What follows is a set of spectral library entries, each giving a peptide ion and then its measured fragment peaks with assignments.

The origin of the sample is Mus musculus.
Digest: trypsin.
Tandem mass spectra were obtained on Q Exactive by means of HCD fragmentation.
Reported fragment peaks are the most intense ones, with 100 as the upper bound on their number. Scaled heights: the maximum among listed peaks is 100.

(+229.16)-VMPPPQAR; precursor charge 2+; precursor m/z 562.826
104.053	7	M immonium
110.071	4	?
112.087	7	R-NH3 immonium
114.066	3	?
115.087	5	?
116.071	3	?
136.076	5	?
136.682	2	?
157.108	2	y1-H2O
158.092	9	y1-NH3
167.118	2	internal PP-CO
173.149	5	?
175.119	43	y1
175.156	2	?
176.160	4	?
186.153	4	?
188.159	6	?
195.113	5	internal PP
201.105	2	internal MP-CO
204.165	2	?
212.139	2	?
226.118	9	internal PQ
229.100	2	internal MP
229.129	5	y2-NH3
229.186	3	?
230.170	89	cleaved tag
230.643	6	?
246.156	7	y2
248.181	3	?
255.145	3	?
257.823	2	?
258.431	2	?
265.172	2	?
272.172	2	?
279.169	25	?
284.663	3	y5^2
297.155	4	internal PQA
301.243	45	a1
309.192	3	?
314.182	2	?
315.166	2	?
323.171	6	internal PPQ
326.152	3	internal MPP
327.696	13	?
328.254	5	?
329.238	73	b1
333.189	2	y6^2
336.692	2	?
337.600	3	?
366.213	2	?
384.735	2	?
392.229	4	?
394.208	5	internal PPQA
411.235	7	?
412.218	5	?
416.288	2	?
420.224	8	internal PPPQ
432.283	9	a2
437.214	4	?
454.240	7	y4-NH3
458.174	2	?
458.421	2	?
459.137	1	?
459.358	1	?
459.617	2	?
460.278	100	b2
463.266	4	?
471.267	7	y4
491.261	5	internal PPPQA
508.287	15	?
509.271	5	?
513.341	2	?
532.287	2	?
534.266	2	?
551.293	19	y5-NH3
557.331	11	b3
568.320	17	y5
605.340	10	?
631.321	3	?
647.360	2	?
648.345	26	y6-NH3
659.563	2	?
659.990	2	?
661.229	2	?
661.609	2	?
662.058	2	?
665.372	69	y6
779.385	3	y7-NH3
796.412	40	y7
879.495	3	b6
895.480	12	?
949.491	3	?
950.492	3	?
952.500	4	?
966.518	18	?
967.518	31	?
969.527	27	?
1030.915	2	?
1031.748	2	?
1033.320	2	?
P(correct): 99%

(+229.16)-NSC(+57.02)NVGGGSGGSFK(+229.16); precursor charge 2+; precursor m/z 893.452
110.071	12	?
114.596	9	?
114.855	7	?
121.028	8	?
136.365	7	?
136.402	7	?
136.700	10	?
136.711	10	?
136.750	9	?
138.055	96	?
165.014	8	?
165.030	10	?
165.427	9	?
165.442	10	?
168.065	28	?
173.149	7	?
175.119	10	?
178.053	9	?
186.076	13	?
188.159	9	?
204.086	30	?
204.198	7	?
204.259	8	?
204.268	8	?
204.281	8	?
230.170	100	cleaved tag
235.118	14	?
236.065	9	?
248.180	27	?
257.770	7	?
257.866	8	?
257.886	9	?
258.178	9	?
258.375	7	?
258.462	7	?
258.474	12	?
258.574	8	?
274.092	12	?
336.752	12	?
336.881	7	?
337.178	7	?
337.218	8	?
337.513	9	?
337.661	13	?
344.212	23	b1
376.275	39	y1
403.250	9	a2
415.797	7	?
431.244	14	b2
458.266	13	?
458.493	9	?
458.964	7	?
459.407	8	?
459.471	10	?
459.707	9	?
523.344	12	y2
563.281	11	a3
569.221	10	?
591.273	14	b3
610.374	8	y3
659.713	8	?
660.106	13	?
660.504	10	?
661.314	8	?
661.678	7	?
661.724	11	?
661.791	8	?
662.140	7	?
662.997	7	?
667.397	7	y4
677.323	10	a4
705.318	44	b4
724.418	14	y5
776.390	22	a5
804.386	16	b5
811.451	10	y6
861.407	12	b6
868.469	7	y7
884.939	17	prec-NH3^2
918.427	8	b7
925.492	10	y8
982.513	41	y9
1031.124	13	?
1031.898	15	?
1032.685	8	?
1033.476	15	?
1034.277	13	?
1081.574	14	y10
1195.630	8	y11
1355.653	9	y12
1442.677	14	y13
1556.717	7	?
1627.763	10	?
1628.761	18	?
1630.775	16	?
1832.229	10	?
1834.059	17	?
1835.910	15	?
1837.815	20	?
1839.727	14	?
P(correct): 99%

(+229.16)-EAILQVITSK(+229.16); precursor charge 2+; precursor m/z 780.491
101.071	8	Q immonium
102.055	4	E immonium
110.071	37	?
112.087	2	?
115.087	6	?
120.081	28	?
133.043	4	?
136.075	22	?
138.055	6	?
141.102	3	?
155.081	4	?
155.126	3	?
156.123	2	?
157.133	4	?
158.092	3	?
159.091	5	?
167.081	3	?
169.133	4	?
171.076	2	?
173.149	7	?
175.119	12	?
175.156	5	?
176.159	5	?
181.096	2	?
183.149	5	?
185.092	3	?
186.152	5	?
188.159	7	?
195.112	2	?
197.128	3	?
198.123	3	?
199.107	3	?
200.139	2	internal QV-CO
203.697	2	?
204.262	2	?
211.144	3	?
212.102	2	?
213.087	2	?
226.118	11	?
227.102	2	?
228.134	3	internal QV
230.170	100	cleaved tag
235.118	2	?
242.149	7	internal LQ
247.177	2	?
248.180	73	?
258.469	3	?
313.244	2	?
315.259	2	?
331.217	15	a1
337.644	2	?
341.218	4	internal LQV
343.253	4	?
355.233	2	internal ILQ
359.212	34	b1
376.275	38	y1
402.254	14	a2
407.195	3	?
424.251	3	?
426.271	2	internal AILQ
430.249	53	b2
433.296	5	?
447.312	3	?
458.250	2	?
463.306	22	y2
473.328	3	?
489.359	3	?
504.333	6	?
515.338	17	a3
523.345	3	?
543.333	47	b3
546.344	2	y3-H2O
564.354	34	y3
628.419	3	a4
656.417	31	b4
661.705	2	?
673.443	6	?
677.438	30	y4
756.480	5	a5
771.487	3	prec-H2O^2
771.976	3	prec-NH3^2
776.506	18	y5
784.475	47	b5
855.552	3	a6
883.543	25	b6
887.534	4	y6-NH3
904.564	17	y6
996.626	10	b7
1017.648	17	y7
1030.976	2	?
1031.790	3	?
1034.198	2	?
1097.679	3	b8
1130.735	5	y8
1201.769	5	y9
1330.818	4	?
1401.856	3	?
1402.849	8	?
1404.861	7	?
1405.857	7	?
P(correct): 99%

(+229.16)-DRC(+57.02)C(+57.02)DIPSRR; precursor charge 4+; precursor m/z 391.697
112.087	15	R-NH3 immonium
114.847	4	?
115.087	9	?
116.017	15	?
116.071	5	?
133.043	20	C(cam) immonium
136.076	4	?
136.692	4	?
149.023	8	?
157.108	4	y1-H2O
158.092	5	y1-NH3
164.948	3	?
164.998	4	?
175.119	56	y1
201.123	6	?
203.675	4	?
204.239	4	?
221.137	4	?
230.142	4	?
230.170	7	cleaved tag
237.155	4	?
249.150	5	y4-H2O^2
249.643	16	y4-NH3^2
251.153	10	b2^2
257.734	4	?
257.832	4	?
258.156	66	y4^2
258.434	4	?
258.537	3	?
273.212	5	?
276.065	5	internal C(+57.02)D
277.150	4	?
305.692	4	y5-H2O^2
314.698	79	y5^2
317.171	5	?
328.202	24	?
331.167	9	b3^2
336.563	4	?
336.710	5	?
336.856	4	?
337.454	4	?
337.607	6	?
339.681	8	?
341.193	6	internal PSR
345.197	15	b1
359.203	13	?
360.202	10	?
362.223	11	?
365.678	7	?
372.211	7	y6^2
376.275	5	?
387.197	4	prec-H2O^4
397.186	13	?
401.225	13	y3-NH3
407.197	3	y9^3
411.183	13	b4^2
418.252	6	y3
419.696	4	?
423.192	5	?
432.704	35	?
441.265	6	?
452.227	10	y7^2
455.272	5	?
458.197	5	?
458.436	5	?
459.146	4	?
459.277	7	?
459.392	5	?
459.630	4	?
468.198	5	?
468.697	100	b5^2
469.894	10	?
472.287	7	?
473.283	5	?
477.210	8	?
480.267	4	?
481.251	4	?
484.271	10	b2-NH3
497.294	5	y4-H2O
498.278	39	y4-NH3
501.299	5	b2
515.304	17	y4
525.238	5	b6^2
532.242	4	y8^2
592.195	7	internal RC(+57.02)C(+57.02)D
644.301	5	b3-NH3
659.616	4	?
660.019	4	?
660.424	4	?
661.246	4	?
661.665	6	?
662.086	4	?
662.901	3	?
778.260	4	?
779.258	5	?
781.268	5	?
1030.978	4	?
1031.759	5	?
1033.370	5	?
1034.180	5	?
P(correct): 99%